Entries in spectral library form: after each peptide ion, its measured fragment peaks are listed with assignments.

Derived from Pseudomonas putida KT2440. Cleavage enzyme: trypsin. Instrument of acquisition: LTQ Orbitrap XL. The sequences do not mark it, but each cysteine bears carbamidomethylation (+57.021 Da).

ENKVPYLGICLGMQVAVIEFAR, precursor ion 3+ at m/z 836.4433
175.12 20 y1
331.14 4 int(GIC)
453.25 15 b4-H2O
471.26 28 b4
501.32 8
522.27 16 y4
635.35 37 y5
734.42 40 y6
805.45 100 y7
904.52 49 y8
923.99 5
988.03 9
1032.58 28 y9
1052.53 9
1144.61 12
1145.63 19
1163.62 10 y10
1171.57 9
1198.10 10
1220.64 66 y11
1333.75 9
1493.76 9 y13
Posterior probability: 99%